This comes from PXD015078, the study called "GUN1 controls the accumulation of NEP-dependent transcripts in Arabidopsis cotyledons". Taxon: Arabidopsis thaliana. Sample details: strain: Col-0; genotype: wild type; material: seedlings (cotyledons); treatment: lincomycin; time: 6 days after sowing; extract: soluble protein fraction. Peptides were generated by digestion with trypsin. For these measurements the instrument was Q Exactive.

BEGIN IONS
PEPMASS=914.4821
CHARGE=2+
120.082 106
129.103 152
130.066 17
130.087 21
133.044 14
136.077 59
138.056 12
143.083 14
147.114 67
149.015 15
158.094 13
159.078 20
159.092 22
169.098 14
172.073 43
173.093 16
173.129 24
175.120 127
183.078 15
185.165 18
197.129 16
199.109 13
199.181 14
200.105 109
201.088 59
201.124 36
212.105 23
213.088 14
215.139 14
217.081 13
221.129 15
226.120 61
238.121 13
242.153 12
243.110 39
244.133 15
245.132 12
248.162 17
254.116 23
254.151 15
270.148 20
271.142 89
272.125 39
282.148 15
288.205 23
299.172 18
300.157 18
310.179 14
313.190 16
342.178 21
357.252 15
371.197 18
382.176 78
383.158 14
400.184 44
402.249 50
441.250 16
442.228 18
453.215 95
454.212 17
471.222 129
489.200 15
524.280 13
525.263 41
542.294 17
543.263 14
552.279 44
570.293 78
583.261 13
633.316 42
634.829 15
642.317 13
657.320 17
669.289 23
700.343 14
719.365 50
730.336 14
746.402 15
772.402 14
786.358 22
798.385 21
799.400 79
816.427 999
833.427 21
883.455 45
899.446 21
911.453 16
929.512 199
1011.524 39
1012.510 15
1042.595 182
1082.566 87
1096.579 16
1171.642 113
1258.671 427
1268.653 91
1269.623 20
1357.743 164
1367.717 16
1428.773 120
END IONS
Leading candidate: EAAQAVSELIPSTENLR
Match confidence: 0.99
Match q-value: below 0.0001
Observed mass: 1826.950 Da
Peak labels: y1 at 175.120; y2 at 288.205; y3 at 402.249; y6 at 719.365; y7 at 816.427; y8 at 929.512; y9 at 1042.595; y10 at 1171.642; y11 at 1258.671; y12 at 1357.743; y13 at 1428.773; b2 at 201.088; b3 at 272.125; b4 at 400.184; b5 at 471.222; b6 at 570.293; b7 at 657.320; b8 at 786.358; b9 at 899.446; y1-NH3 at 158.094; y7-NH3 at 799.400; b2-H2O at 183.078; b3-H2O at 254.116; b4-H2O at 382.176; b4-NH3 at 383.158; b5-H2O at 453.215; b6-H2O at 552.279; a2 at 173.093; a3 at 244.133; a6 at 542.294; internal AA at 143.083; internal AQ at 200.105; internal SE at 217.081; internal AAQ at 271.142; internal QAV at 299.172; internal AAQA at 342.178; internal PSTENL at 642.317